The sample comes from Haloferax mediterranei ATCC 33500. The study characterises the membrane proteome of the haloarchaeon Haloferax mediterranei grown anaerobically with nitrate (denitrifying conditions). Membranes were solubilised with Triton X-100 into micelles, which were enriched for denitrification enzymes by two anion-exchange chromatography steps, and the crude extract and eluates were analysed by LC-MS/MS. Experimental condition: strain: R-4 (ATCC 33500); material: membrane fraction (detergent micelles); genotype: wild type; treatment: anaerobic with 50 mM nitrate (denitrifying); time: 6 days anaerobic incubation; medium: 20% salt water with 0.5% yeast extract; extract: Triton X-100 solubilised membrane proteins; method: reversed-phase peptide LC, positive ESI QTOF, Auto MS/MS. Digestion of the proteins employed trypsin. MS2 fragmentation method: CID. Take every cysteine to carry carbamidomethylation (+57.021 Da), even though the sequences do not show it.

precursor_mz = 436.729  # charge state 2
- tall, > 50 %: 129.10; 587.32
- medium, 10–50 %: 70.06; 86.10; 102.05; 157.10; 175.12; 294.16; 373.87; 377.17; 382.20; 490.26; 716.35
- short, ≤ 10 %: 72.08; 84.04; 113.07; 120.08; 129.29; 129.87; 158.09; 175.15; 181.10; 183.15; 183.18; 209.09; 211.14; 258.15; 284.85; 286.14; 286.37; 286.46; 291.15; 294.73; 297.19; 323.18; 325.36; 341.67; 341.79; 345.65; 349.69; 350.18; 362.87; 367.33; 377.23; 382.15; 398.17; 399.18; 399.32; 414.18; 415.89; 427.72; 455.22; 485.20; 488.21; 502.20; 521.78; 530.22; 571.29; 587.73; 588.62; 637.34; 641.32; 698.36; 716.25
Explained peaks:
mz,ion
70.06,immonium P
72.08,immonium V
84.04,immonium E-H2O
86.10,immonium L/I
102.05,immonium E
129.10,a2
157.10,b2
158.09,y1-NH3
175.12,y1
258.15,a3
286.14,b3
294.16,y5++
377.17,y3
427.72,precursor-H2O++
490.26,y4
587.32,y5
698.36,y6-H2O
716.35,y6
Peptide matches:
#1 GVEPISDR | probable, 95%
Mods: none; Formula: C36H61N11O14; Monoisotopic mass: 871.4399 Da; Taxon: Haloferax mediterranei; Stretches of unproven order: G1-V2, S6-D7